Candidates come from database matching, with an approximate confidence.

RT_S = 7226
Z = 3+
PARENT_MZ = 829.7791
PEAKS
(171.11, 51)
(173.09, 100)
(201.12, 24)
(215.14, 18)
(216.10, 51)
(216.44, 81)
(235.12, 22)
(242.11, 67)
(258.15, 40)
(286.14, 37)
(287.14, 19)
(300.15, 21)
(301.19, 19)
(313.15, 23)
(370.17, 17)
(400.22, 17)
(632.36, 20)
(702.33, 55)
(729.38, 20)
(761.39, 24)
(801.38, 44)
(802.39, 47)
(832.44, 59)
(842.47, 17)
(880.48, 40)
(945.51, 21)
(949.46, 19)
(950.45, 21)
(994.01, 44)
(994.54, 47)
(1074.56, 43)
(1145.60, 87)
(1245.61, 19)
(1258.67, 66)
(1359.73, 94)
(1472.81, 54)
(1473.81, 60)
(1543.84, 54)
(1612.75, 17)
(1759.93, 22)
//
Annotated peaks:
* 171.11 = GL internal
* 173.09 = b2
* 201.12 = LS internal
* 216.10 = SQ internal
* 242.11 = b3-18
* 258.15 = y2-18
* 313.15 = b4-18
* 370.17 = b5-18
* 632.36 = y5
* 729.38 = b8
* 761.39 = y6
* 832.44 = y7
* 945.51 = y8
* 994.01 = y18^2+
* 1074.56 = y9
* 1145.60 = y10
* 1258.67 = y11
* 1359.73 = y12
* 1472.81 = y13
* 1473.81 = y13 M+1
* 1543.84 = y14
Proposed peptide: TASAGLDLSQALTLAEIAEKVEEK, near certain
Mods: none | Precursor mass error: +1.6 ppm | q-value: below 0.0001 | Source protein: tRNA pseudouridine synthase B (truB, Q8DU15) | Position in protein: 201-224 | Organism: Streptococcus mutans | Measured neutral mass: 2486.315 Da | Order not shown by the fragments: T1-A2, S3-L6, D7-L8, S9-Q10, K20-K24

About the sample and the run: Organism(s): Streptococcus mutans serotype C. Experimental condition: material: cytoplasmic membrane; medium: Terleckyj defined medium; genotype: srtA deletion. Protein digestion was performed with trypsin. The mass spectrometer was Q Exactive HF.